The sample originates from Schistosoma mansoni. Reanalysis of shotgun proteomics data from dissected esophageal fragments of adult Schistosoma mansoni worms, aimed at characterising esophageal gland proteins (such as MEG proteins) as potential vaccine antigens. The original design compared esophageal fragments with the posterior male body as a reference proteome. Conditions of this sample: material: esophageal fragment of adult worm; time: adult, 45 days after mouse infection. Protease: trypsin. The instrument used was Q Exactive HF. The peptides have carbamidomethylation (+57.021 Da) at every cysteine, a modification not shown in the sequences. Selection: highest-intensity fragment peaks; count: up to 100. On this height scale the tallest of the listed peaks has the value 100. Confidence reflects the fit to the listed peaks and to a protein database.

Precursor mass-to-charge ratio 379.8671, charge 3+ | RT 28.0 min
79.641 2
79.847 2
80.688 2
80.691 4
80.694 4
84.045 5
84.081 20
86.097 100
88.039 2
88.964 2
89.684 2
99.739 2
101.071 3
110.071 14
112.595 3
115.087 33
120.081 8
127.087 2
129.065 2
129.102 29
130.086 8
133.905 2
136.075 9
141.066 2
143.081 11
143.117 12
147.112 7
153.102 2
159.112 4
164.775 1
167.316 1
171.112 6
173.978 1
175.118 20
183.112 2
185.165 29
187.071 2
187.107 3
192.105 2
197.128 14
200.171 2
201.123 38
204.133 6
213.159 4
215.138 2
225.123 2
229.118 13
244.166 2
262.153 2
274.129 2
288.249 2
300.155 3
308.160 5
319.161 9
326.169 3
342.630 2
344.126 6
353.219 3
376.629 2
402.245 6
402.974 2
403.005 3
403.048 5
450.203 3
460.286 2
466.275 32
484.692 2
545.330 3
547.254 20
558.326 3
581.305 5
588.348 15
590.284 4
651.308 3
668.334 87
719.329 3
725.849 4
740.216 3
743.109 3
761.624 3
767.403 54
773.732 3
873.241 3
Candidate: AADLVSDKYR (99%)
Chemical formula: C49H80N14O17; Theoretical neutral mass: 1136.5826 Da; Precursor error: -2.7 ppm; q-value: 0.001; Taxon: Schistosoma mansoni; Residues the ladder does not order: D3-L4, K8-Y9
Matched peaks:
- 86.097: immonium L/I
- 668.334: y5
- 767.403: y6
- 201.123: internal-DL-CO
- 115.087: a2
- 466.275: y3
- 185.165: internal-LV-CO
- 84.081: immonium K-NH3
- 175.118: y1
- 229.118: internal-DL
- 143.081: b2
- 136.075: immonium Y
- 581.305: y4
- 159.112: internal-VS-CO
- 213.159: internal-LV
- 300.155: internal-ADL
- 651.308: y5-NH3
- 187.107: internal-VS
- 187.071: internal-AD
- 88.039: immonium D